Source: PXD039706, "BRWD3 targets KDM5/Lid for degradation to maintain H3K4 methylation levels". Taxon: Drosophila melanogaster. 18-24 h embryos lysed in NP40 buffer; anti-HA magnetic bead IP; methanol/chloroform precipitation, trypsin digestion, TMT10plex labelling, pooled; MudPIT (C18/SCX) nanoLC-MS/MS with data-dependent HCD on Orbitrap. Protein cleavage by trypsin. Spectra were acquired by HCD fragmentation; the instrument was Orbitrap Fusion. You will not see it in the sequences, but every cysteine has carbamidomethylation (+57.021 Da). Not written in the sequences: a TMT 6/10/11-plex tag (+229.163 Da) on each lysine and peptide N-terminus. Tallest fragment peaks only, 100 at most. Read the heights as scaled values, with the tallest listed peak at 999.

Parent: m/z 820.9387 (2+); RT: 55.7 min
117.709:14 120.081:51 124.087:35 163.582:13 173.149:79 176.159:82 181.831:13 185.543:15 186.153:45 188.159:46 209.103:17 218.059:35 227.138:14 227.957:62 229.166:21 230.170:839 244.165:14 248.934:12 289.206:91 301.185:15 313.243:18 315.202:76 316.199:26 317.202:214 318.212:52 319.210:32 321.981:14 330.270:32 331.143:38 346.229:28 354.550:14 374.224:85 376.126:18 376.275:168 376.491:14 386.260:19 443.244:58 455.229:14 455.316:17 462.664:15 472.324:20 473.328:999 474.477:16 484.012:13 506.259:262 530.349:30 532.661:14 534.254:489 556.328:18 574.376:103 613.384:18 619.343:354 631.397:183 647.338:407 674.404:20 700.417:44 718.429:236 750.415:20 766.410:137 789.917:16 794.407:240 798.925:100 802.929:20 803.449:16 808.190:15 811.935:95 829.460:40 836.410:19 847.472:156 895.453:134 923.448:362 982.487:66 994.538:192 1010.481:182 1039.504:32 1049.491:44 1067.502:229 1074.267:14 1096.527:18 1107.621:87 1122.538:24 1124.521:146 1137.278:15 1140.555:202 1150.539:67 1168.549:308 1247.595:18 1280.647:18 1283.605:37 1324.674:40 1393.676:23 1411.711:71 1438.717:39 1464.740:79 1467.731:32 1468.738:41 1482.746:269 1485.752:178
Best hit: SGCIFESGTPK
How sure: very high
Chemical formula: C66[13C]8H119N15[15N]2O22S | Precursor mass error: -1.0 ppm | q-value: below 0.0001 | Protein's organism: Drosophila melanogaster | Neutral mass: 1639.863 Da | Residues whose order the peaks leave open: none
Annotated peaks: 473.33 is y2; 230.17 is cleaved tag; 534.25 is b3; 647.34 is b4; 923.45 is b6; 619.34 is a4; 1168.55 is b9; 506.26 is a3; 794.41 is b5; 718.43 is y5; 1067.50 is b8; 317.20 is b1; 1140.56 is a9; 994.54 is y7; 631.40 is y4; 1010.48 is b7; 376.28 is y1; 847.47 is y6; 766.41 is a5; 895.45 is a6; 574.38 is y3; 811.94 is precursor-H2O²⁺; 289.21 is a1; 1107.62 is y8; 374.22 is b2; 1150.54 is b9-H2O; 982.49 is a7; 120.08 is imm(F); 1049.49 is b8-H2O; 700.42 is y5-H2O; 829.46 is y6-H2O; 1324.67 is y10; 331.14 is internal GCI; 218.06 is internal GC; 1039.50 is a8; 346.23 is a2; 1247.60 is b10-H2O; 613.38 is y4-H2O; 455.32 is y2-H2O